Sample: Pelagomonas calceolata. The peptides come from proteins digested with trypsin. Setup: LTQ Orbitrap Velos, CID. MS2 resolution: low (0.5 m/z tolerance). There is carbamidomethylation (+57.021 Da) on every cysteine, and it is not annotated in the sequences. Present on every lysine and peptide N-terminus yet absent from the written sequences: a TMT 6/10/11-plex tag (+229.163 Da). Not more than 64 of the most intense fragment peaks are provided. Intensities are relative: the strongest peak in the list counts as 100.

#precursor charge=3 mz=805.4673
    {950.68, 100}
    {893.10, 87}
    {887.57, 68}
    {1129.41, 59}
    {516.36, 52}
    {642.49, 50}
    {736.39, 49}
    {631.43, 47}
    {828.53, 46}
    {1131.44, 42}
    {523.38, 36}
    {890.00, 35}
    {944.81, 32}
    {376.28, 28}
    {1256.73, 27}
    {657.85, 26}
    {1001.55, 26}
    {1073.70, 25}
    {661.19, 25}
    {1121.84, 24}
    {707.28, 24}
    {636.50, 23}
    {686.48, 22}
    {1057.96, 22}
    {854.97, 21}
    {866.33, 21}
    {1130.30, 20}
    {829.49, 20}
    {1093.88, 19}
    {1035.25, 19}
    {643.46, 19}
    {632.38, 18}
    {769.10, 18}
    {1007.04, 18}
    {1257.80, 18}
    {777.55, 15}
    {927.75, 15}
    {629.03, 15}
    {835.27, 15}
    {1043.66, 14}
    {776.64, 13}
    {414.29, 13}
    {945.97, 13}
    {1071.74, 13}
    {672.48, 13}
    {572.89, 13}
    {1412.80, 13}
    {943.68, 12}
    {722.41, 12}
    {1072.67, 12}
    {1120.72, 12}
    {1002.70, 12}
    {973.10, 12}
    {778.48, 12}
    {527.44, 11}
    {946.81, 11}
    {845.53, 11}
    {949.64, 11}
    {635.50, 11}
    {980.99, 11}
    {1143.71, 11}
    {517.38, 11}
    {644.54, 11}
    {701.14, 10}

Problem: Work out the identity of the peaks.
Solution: y4 516.36, y5 631.43, y7 845.53, y9 1043.66, y10²⁺ 701.14, y15²⁺ 944.81, y17²⁺ 1057.96, b2 414.29, b3 527.44, b4 642.49, b6 828.53, b7 927.75, b9²⁺ 686.48, b10²⁺ 736.39, b12²⁺ 835.27, b17²⁺ 1120.72, b11-H2O²⁺ 776.64, y4 iso1 517.38, y5 iso1 632.38, b4 iso1 643.46, b6 iso1 829.49

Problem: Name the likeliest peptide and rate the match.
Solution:
1. ALLDADVSKVVVDDLVER: near certain, 99%